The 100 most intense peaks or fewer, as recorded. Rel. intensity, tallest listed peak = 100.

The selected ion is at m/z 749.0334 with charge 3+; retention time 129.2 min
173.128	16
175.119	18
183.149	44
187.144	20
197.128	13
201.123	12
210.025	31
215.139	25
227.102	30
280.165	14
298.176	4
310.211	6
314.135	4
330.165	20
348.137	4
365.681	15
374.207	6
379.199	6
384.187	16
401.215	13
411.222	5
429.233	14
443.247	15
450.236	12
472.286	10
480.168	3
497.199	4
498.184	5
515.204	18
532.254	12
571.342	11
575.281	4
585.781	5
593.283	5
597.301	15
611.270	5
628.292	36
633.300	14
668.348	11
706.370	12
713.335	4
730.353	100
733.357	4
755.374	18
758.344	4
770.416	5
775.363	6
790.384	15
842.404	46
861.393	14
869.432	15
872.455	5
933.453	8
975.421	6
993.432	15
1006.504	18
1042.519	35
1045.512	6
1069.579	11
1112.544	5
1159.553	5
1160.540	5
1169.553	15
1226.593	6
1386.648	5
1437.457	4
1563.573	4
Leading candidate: PSESNIFMSPISISSAFAMTK
Conf.: confident
Runners-up: none found
Mods: none; Elemental formula: C99H157N23O32S2; Monoisotopic mass: 2244.0806 Da; Share of listed intensity explained: 29%; Bond coverage: 12 of 20; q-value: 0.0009; Observed mass: 2244.078 Da; Residues whose order the peaks leave open: P1-E3, S4-N5, M8-S9, P10-I11, S12-I13, M19-K21
Matched peaks:
- internal-SPI-H2O, 280.165
- internal-SPI, 298.176
- b3, 314.135
- y3, 379.199
- y4, 450.236
- b5-H2O, 497.199
- b5-NH3, 498.184
- b5, 515.204
- y5, 597.301
- b6-NH3, 611.270
- b6, 628.292
- y6, 668.348
- y7, 755.374
- b7, 775.363
- y8, 842.404
- b9-H2O, 975.421
- b9, 993.432
- y10, 1042.519
- b13-NH3, 1386.648

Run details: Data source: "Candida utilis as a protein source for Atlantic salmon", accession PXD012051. Biological source: Salmo salar. The digest was prepared with trypsin. The mass spectrometer used for acquisition was Q Exactive.